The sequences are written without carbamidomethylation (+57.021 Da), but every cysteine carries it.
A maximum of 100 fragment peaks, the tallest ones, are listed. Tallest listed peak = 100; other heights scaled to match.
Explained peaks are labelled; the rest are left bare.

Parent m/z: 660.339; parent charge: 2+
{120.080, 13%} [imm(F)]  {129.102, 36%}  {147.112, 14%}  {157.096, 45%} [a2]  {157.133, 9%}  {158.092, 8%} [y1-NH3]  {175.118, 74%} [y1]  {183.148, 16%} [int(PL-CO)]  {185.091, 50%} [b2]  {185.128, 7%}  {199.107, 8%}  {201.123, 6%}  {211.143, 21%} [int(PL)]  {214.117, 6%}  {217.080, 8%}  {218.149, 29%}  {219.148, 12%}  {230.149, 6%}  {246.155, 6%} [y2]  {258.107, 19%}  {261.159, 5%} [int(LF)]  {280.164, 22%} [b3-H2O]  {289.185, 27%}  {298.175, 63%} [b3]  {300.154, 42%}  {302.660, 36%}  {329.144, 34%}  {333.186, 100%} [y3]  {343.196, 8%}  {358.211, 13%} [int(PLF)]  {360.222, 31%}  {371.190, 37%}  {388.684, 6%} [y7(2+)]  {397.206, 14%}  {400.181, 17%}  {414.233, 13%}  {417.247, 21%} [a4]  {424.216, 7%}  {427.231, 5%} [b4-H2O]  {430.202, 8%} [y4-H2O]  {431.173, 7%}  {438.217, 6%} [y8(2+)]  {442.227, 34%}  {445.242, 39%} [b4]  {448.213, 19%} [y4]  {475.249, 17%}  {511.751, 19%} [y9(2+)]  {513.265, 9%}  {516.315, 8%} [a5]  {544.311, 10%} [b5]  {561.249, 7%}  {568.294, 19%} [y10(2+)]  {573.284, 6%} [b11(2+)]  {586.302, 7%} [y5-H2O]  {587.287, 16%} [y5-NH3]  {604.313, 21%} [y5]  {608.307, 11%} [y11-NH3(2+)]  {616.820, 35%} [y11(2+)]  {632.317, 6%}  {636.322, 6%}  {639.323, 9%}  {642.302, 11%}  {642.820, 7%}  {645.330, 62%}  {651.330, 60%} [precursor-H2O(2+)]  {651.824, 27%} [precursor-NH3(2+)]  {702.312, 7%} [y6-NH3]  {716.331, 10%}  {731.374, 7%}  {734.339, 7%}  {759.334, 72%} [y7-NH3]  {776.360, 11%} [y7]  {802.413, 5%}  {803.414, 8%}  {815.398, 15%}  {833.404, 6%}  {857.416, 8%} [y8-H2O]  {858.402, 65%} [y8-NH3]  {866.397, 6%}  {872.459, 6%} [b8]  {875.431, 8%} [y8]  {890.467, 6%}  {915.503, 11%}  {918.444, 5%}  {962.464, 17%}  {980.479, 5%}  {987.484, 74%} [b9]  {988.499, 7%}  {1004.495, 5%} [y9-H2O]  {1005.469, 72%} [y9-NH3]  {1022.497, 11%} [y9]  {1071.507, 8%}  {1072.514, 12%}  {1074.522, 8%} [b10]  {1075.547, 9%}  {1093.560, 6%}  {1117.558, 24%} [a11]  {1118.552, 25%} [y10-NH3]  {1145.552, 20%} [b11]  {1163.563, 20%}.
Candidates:
* SPLFVGDRDSAR	0.99
PTMs: none; Matched intensity: 61%; Species: Homo sapiens; Measured neutral mass: 1318.663 Da

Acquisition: organism=Homo sapiens. Experimental condition: clinical group: histologically normal; time: fetal; material: testis; extract: basic reversed-phase peptide fractionation; method: basic reversed-phase fractionation, LTQ Orbitrap Elite; fraction: 17. The proteins were cleaved with trypsin. Fragment ions were generated by HCD.